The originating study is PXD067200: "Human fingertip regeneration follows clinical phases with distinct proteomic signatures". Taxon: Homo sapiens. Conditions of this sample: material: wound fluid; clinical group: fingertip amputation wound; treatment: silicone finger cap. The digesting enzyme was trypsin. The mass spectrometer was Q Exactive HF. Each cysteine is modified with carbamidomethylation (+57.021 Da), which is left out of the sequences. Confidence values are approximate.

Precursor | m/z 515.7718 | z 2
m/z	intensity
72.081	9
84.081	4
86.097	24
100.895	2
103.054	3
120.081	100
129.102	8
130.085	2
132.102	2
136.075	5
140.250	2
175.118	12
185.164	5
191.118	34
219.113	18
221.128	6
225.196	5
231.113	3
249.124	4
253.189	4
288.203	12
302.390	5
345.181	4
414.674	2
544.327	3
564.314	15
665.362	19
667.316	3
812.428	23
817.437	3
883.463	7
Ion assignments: 175.118 y1 | 288.203 y2 | 564.314 y4 | 665.362 y5 | 812.428 y6 | 883.463 y7 | 219.113 b2 | 191.118 a2 | 221.128 internal FT-CO | 231.113 internal FT-H2O | 249.124 internal FT | 86.097 imm L/I | 120.081 imm F
Rank 1: FAFTFELR [99%]
Calculated mass: 1029.5284 Da; Bond coverage: 6 of 7; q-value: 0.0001; Protein: Carboxypeptidase A4 (CPA4, Q9UI42); Protein positions: 377-384; Observed mass: 1029.529 Da; Residues whose order the peaks leave open: F5-E6